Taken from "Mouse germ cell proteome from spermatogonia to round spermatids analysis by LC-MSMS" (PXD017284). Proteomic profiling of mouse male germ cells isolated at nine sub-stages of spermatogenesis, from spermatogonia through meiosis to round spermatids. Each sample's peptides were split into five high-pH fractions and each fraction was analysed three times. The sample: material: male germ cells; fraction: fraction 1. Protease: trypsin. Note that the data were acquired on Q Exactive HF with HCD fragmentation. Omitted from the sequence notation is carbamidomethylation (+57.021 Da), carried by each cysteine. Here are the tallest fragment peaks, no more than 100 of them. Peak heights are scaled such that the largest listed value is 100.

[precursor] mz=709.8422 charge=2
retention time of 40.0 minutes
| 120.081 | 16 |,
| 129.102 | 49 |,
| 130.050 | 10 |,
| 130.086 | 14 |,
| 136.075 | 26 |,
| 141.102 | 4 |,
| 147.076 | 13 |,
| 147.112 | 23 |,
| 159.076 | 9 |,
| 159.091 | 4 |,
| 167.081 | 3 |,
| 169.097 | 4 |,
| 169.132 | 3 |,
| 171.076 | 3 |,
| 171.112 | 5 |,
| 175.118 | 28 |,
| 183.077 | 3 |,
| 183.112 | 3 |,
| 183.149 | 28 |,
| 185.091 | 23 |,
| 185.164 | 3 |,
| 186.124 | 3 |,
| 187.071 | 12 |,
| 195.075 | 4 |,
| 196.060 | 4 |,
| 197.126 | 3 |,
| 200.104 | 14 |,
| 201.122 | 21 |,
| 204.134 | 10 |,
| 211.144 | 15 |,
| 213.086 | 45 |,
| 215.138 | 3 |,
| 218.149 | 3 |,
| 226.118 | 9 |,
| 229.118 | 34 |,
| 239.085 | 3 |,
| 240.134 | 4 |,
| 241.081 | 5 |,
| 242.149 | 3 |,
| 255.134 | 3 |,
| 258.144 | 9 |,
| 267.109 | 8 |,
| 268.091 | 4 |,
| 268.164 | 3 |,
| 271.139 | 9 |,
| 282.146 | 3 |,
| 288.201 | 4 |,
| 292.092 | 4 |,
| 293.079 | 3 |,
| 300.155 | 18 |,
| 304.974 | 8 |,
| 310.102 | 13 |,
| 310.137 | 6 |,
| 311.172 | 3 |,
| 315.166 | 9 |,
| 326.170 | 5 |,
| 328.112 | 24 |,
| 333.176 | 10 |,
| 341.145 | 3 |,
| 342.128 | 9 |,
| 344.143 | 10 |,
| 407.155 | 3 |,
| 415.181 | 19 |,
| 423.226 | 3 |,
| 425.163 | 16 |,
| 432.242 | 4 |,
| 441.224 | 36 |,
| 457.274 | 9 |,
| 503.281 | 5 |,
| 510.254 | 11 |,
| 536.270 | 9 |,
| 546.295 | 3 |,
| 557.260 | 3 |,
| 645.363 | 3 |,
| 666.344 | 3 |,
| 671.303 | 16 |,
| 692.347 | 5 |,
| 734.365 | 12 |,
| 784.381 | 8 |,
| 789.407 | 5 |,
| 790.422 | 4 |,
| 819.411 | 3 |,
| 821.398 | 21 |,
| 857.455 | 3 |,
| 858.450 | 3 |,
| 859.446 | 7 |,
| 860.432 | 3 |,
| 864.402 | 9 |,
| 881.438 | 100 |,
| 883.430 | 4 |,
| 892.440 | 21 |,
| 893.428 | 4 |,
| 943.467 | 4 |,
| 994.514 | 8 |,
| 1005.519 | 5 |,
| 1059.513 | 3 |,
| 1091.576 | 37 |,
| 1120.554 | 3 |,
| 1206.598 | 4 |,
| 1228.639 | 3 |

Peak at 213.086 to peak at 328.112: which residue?
A residue mass of 115.027, that of aspartate (D), matches the observed gap of 115.026.

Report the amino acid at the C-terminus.
Arginine, R.

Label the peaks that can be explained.
881.438 -> y7; 213.086 -> b2; 1091.576 -> y9; 441.224 -> y7^2; 175.118 -> y1; 328.112 -> b3; 185.091 -> a2; 671.303 -> y5; 425.163 -> b4; 310.102 -> b3-18; 864.402 -> y7-17; 784.381 -> y6; 994.514 -> y8; 310.137 -> internal-PDP; 326.170 -> internal-DPL; 1206.598 -> y10; 195.075 -> b2-18; 407.155 -> b4-18; 546.295 -> y9^2; 557.260 -> y4

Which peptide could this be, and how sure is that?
{"DPDPLPLNHNMR": "99%"}

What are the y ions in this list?
y1, y4, y5, y6, y7, y8, y9 and y10.

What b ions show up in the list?
b2, b3 and b4.

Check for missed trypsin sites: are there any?
No missed cleavages.

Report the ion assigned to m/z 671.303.
m/z 671.303 = y5; the last 5 residues (NHNMR), charge 1+.